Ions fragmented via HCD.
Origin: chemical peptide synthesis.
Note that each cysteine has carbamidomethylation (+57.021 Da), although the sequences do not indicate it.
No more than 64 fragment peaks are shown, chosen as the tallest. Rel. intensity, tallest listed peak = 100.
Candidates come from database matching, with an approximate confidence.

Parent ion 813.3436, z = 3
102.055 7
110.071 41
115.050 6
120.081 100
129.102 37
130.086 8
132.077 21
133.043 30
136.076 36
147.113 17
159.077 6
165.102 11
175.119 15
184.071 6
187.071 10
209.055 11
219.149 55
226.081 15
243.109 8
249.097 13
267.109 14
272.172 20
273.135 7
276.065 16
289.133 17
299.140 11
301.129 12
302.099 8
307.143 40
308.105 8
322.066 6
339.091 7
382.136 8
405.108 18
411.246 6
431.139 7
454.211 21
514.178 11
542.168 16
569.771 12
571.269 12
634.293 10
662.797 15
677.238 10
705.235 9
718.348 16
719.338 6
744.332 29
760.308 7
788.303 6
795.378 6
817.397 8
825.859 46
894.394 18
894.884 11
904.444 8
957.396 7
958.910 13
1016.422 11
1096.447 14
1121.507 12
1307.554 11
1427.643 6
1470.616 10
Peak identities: 175.119 [y1] | 272.172 [y2] | 569.771 [y9 2+] | 634.293 [y10 2+] | 662.797 [y11 2+] | 744.332 [y12 2+] | 825.859 [y13 2+] | 894.394 [y14 2+] | 958.910 [y15 2+] | 1016.422 [y16 2+] | 1096.447 [y17 2+] | 788.303 [b6] | 411.246 [y3-NH3] | 571.269 [y4-NH3] | 718.348 [y5-NH3] | 904.444 [y7-NH3] | 1121.507 [y9-NH3] | 1307.554 [y11-NH3] | 1470.616 [y12-NH3] | 219.149 [a2] | 760.308 [a6] | 159.077 [internal-GE-CO] | 187.071 [internal-GE] | 249.097 [internal-EH-H2O] | 267.109 [internal-EH] | 273.135 [internal-HY-CO] | 276.065 [internal-CD] | 301.129 [internal-HY] | 308.105 [internal-FC] | 382.136 [internal-DEH] | 405.108 [internal-CDE] | 542.168 [internal-CDEH] | 102.055 [immonium E] | 110.071 [immonium H] | 120.081 [immonium F] | 133.043 [immonium C(cam)] | 136.076 [immonium Y]
Rank 1: FVCDEHYYGEGCSVFCRPR (prob. 99%)
PTMs: only the fixed ones | Calculated mass: 2437.0038 Da | Mass error: +2.1 ppm | Bonds covered: 11 of 18 | Order taken from the database: F1-V2, G11-R17